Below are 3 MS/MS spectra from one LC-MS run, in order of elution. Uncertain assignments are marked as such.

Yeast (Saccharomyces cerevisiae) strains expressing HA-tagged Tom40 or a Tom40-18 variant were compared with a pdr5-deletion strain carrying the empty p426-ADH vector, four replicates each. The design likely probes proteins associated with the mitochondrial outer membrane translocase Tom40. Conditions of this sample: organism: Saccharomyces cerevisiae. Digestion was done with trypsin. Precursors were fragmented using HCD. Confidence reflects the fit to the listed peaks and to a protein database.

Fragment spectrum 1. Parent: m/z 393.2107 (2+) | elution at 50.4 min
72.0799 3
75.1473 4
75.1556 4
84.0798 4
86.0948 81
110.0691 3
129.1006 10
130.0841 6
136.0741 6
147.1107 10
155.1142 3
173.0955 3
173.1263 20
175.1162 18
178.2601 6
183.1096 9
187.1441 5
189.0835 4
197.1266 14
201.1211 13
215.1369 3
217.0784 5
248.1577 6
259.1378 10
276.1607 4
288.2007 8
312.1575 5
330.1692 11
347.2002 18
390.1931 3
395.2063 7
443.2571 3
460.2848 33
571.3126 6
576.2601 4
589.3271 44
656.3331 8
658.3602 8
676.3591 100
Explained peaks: nothing assigned
Possible identities: none found

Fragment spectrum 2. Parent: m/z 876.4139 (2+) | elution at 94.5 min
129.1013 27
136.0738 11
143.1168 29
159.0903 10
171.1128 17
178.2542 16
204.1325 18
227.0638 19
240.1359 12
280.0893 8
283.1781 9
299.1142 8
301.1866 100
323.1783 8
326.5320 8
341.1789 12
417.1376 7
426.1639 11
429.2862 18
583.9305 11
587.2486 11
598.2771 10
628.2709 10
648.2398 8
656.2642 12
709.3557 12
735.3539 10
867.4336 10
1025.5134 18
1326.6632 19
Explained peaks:
204.1325,y2 +GK
301.1866,y3 +P
429.2862,y4 +K
129.1013,y1-H2O
283.1781,y3-H2O
Possible identities:
1) NC[+71.0371]QDGTQMVFQKPGK (toss-up, 60%)
2) something unlisted (toss-up, 40%)

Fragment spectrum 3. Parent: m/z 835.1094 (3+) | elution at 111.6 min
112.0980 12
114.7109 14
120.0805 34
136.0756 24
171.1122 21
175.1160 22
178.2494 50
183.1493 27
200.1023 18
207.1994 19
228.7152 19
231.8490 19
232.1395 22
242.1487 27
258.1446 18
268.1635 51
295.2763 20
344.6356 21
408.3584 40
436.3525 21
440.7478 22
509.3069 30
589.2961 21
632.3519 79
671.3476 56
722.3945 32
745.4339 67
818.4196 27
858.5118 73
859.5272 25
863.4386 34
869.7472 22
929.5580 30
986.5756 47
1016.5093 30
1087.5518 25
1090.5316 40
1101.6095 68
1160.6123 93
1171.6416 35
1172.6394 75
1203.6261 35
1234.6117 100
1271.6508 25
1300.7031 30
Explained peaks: nothing assigned
Possible identities: unassigned